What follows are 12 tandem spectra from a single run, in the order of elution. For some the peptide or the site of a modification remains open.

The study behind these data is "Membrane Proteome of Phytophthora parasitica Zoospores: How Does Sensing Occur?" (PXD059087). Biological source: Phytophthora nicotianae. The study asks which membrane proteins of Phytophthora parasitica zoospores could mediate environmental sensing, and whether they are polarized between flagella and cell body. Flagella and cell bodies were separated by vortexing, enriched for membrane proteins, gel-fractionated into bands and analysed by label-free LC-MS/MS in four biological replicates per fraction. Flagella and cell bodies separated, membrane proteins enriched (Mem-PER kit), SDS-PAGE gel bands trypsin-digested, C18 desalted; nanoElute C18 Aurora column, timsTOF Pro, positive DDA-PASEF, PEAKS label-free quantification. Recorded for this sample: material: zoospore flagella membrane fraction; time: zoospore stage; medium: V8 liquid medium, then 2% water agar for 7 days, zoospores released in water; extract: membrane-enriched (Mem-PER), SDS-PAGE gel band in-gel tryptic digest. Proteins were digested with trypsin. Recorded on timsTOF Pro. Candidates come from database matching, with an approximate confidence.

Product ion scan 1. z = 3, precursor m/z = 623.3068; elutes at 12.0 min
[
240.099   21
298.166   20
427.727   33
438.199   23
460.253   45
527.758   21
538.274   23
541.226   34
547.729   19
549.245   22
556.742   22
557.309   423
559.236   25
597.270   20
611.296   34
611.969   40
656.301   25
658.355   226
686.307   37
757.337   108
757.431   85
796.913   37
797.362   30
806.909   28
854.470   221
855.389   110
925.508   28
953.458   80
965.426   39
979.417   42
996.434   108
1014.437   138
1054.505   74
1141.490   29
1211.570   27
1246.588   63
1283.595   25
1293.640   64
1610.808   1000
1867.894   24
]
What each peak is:
240.099  b2-H2O
438.199  b4-H2O
460.253  y4
547.729  b10-NH3++
557.309  y5
597.270  b11-NH3++
656.301  b12++
658.355  y6
757.431  y7
796.913  y15-H2O++
854.470  y8
925.508  y9
996.434  b9-H2O
1014.437  b9
1610.808  y15
Possible peptides:
1. EQPTEKDDAPVTPGEVR | 90%
Formula: C78H126N22O31
Taxon: Phytophthora nicotianae
Measured neutral mass: 1866.899 Da
Order not fixed by the main ion series: E1-Q2, P3-D8, G14-R17

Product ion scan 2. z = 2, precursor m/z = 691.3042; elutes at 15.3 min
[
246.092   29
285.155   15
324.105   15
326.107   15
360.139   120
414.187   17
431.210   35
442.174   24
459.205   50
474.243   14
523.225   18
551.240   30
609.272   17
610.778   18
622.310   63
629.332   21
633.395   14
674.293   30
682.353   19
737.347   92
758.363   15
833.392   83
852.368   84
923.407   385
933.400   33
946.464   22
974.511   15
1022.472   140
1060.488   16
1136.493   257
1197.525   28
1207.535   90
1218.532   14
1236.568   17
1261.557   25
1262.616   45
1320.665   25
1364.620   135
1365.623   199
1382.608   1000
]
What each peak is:
246.092  b2
285.155  internal ANV
360.139  b3
431.210  a4
442.174  b4-NH3
459.205  b4
622.310  y4
737.347  y5
852.368  y6
923.407  y7
1022.472  y8
1136.493  y9
1207.535  y10
Possible peptides:
1. C(+71.04)ANVADDFYHR | 90%
Formula: C59H84N18O19S
Measured neutral mass: 1380.594 Da
Order not fixed by the main ion series: F8-R11

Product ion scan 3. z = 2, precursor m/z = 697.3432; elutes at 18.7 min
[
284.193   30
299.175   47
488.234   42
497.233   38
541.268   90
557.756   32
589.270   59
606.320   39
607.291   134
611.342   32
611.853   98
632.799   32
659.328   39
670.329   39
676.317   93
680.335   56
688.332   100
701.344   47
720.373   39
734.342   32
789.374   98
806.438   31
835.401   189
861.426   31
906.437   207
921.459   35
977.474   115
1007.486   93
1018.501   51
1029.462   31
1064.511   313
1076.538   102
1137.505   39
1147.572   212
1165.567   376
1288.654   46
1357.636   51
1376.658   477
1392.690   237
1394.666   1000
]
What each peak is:
488.234  b5
541.268  b6-H2O
589.270  y5-H2O
607.291  y5
688.332  prec-H2O++
720.373  y6
835.401  y7
906.437  y8
1007.486  y9
1064.511  y10
1165.567  y11
Possible peptides:
1. DLTGTADIC(+71.04)NTAK | 70%
Measured neutral mass: 1392.672 Da

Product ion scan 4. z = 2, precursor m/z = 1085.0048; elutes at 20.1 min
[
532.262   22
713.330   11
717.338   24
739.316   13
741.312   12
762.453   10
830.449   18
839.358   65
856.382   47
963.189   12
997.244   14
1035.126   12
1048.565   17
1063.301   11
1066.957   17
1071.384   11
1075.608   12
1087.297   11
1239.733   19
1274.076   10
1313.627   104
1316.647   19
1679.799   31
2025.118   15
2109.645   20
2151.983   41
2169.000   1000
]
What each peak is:
532.262  y4
717.338  y6
839.358  b8-NH3
856.382  b8
1313.627  y12
2169.000  prec
Possible peptides:
1. GNEVNNEVPEDAAINAPC(+57.02)QK | 60%
Measured neutral mass: 2167.995 Da

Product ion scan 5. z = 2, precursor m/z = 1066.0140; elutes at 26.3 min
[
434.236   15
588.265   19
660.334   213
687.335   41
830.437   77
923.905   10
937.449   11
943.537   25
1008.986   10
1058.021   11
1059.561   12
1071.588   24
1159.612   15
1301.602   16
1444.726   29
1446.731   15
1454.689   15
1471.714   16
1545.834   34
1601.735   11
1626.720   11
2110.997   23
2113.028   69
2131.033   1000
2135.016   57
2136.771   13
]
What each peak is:
434.236  y4
588.265  b7
660.334  y6
687.335  b8
830.437  y8
937.449  y20++
943.537  y9
1071.588  y11
1301.602  b15
1444.726  y15
1454.689  b17-NH3
1471.714  b17
2131.033  prec
Possible peptides:
1. SAVSDGAVGDNSGALGLPETSAR | 90%
Formula: C86H143N27O36
Measured neutral mass: 2130.013 Da
Order not fixed by the main ion series: S1-V3, S4-A7, G9-S12, G13-A14, G16-L17, P18-E19, T20-R23

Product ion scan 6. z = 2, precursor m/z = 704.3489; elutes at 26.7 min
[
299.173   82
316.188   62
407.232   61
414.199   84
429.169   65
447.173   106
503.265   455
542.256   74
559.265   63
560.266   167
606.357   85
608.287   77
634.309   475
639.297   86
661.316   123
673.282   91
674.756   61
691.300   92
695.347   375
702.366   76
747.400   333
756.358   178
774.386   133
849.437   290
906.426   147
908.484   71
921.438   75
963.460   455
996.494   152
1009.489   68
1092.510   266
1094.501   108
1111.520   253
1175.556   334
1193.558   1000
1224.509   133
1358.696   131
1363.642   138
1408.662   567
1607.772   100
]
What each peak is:
316.188  b3
447.173  internal TEDT
503.265  y4
542.256  b5-H2O
560.266  b5
634.309  y5
661.316  b6
695.347  prec-H2O++
747.400  y6
774.386  b7
963.460  y8
1092.510  y9
1175.556  y10-H2O
1193.558  y10
Possible peptides:
1. TITEDTIMPC(+57.02)VK | 99%
Formula: C59H102N14O21S2
Measured neutral mass: 1406.683 Da
Order not fixed by the main ion series: T1-I2, P9-K12

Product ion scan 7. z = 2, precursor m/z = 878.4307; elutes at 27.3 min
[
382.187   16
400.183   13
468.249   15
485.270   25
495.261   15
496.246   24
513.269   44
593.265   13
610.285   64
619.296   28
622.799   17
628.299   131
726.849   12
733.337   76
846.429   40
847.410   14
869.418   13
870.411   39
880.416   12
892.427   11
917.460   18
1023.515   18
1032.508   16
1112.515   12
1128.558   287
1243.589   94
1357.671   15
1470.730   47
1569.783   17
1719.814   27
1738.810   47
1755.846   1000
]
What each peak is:
400.183  b4
495.261  b5-H2O
496.246  b5-NH3
513.269  b5
610.285  b6-H2O
619.296  y5
628.299  b6
726.849  y13-H2O++
733.337  y6
846.429  y7
869.418  prec-H2O++
892.427  b9-H2O
917.460  y8
1023.515  b10
1128.558  y10
1243.589  y11
1470.730  y13
1569.783  y14
1755.846  prec
Possible peptides:
1. EGVNLDPNAINN(+0.98)DIEK | 90%
2. EGVNLDPNAIN(+0.98)NDIEK | 5%
These differ only in where the modification sits.
Formula: C73H118N20O30
Measured neutral mass: 1754.847 Da
Order not fixed by the main ion series: E1-G2, P7-N8, N12-K16

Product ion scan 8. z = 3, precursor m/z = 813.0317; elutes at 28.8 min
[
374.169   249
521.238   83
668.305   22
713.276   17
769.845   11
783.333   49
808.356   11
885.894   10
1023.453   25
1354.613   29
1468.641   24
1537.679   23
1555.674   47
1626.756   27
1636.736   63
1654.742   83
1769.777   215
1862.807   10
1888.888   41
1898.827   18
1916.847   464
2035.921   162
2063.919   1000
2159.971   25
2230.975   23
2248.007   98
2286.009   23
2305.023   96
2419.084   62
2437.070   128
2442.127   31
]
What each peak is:
374.169  y4
521.238  y5
668.305  y6
783.333  y7
1023.453  b18-H2O++
1354.613  b12
1468.641  b13
1537.679  b14-H2O
1555.674  b14
1626.756  a15
1636.736  b15-H2O
1654.742  b15
1769.777  b16
1898.827  b17-H2O
1916.847  b17
2035.921  a18
2063.919  b18
2230.975  b20-NH3
2248.007  b20
2305.023  b21
2437.070  prec
Possible peptides:
1. TTHTFQGHESDINSVDFFPSGN | 90%
Formula: C106H149N29O38
Measured neutral mass: 2436.073 Da
Order not fixed by the main ion series: T1-I12, P19-S20

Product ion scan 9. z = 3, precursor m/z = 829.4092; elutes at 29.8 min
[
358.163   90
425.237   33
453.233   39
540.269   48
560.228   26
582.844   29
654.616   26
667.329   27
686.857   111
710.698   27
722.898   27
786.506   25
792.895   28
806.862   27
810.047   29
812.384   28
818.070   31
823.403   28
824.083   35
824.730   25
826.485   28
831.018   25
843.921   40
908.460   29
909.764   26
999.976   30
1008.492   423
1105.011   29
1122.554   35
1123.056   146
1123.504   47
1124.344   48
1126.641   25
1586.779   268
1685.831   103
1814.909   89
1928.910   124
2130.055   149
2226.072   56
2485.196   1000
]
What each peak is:
358.163  b3
453.233  b4-H2O
540.269  b5-H2O
686.857  y12++
792.895  b14++
823.403  prec-H2O+++
999.976  y18-NH3++
1008.492  y18++
1122.554  y20++
1586.779  y14
1685.831  y15
1814.909  y16
1928.910  y17
2226.072  y20-H2O
Possible peptides:
1. EIDISNQ(+0.98)VDVSNLRDPETDAVR | 45%
2. EIDISN(+0.98)QVDVSNLRDPETDAVR | 15%
3. EIDISNQVDVSN(+0.98)LRDPETDAVR | 5%
These differ only in where the modification sits.
Measured neutral mass: 2485.206 Da

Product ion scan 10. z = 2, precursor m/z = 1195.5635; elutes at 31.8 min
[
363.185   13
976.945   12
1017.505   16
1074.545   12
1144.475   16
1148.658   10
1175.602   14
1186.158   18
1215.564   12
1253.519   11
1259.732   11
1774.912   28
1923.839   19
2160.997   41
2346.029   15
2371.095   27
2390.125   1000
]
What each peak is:
363.185  y3
1074.545  b10
1175.602  b11
2160.997  y20
Possible peptides:
1. TQLSTDVSEITATSDTFETN(+0.98)TK | 55%
Measured neutral mass: 2389.112 Da

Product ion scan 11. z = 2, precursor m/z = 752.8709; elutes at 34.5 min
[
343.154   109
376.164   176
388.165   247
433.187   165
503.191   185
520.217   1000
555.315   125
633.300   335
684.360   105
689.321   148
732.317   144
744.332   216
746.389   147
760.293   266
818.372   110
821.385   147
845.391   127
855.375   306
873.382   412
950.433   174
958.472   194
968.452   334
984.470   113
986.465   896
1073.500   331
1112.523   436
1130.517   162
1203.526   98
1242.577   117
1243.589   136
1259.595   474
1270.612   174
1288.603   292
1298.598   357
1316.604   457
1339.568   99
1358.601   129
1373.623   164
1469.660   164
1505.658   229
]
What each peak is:
818.372  y7
1130.517  b10
Possible peptides:
1. EDEKLAAM(+15.99)PEAQR selected as M+1 | 30%
2. MYQRRHEELDK | 25%
The fragments do not clearly separate these candidates.
Measured neutral mass: 1503.727 Da (M+1 peak)

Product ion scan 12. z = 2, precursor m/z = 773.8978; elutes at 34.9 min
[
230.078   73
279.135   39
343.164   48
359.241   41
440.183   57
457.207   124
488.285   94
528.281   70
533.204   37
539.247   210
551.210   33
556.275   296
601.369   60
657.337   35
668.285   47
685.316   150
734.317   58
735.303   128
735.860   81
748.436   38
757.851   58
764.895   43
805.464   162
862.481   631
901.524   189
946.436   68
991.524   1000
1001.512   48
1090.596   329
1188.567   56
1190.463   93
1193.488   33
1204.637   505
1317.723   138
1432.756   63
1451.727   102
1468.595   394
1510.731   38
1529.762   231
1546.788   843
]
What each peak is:
230.078  b2
343.164  b3
359.241  y3
440.183  b4-NH3
457.207  b4
488.285  y4
528.281  a5
539.247  b5-NH3
556.275  b5
601.369  y5
668.285  b6-NH3
685.316  b6
748.436  y6
764.895  prec-H2O++
805.464  y7
862.481  y8
946.436  b9
991.524  y9
1090.596  y10
1188.567  b11
1204.637  y11
1317.723  y12
1432.756  y13
1546.788  prec
Possible peptides:
1. NN(+0.98)INVEGGFIEIAR | 90%
2. N(+0.98)NINVEGGFIEIAR | 5%
These differ only in where the modification sits.
Formula: C67H107N19O23
Taxon: Phytophthora nicotianae
Measured neutral mass: 1545.781 Da
Order not fixed by the main ion series: I12-R14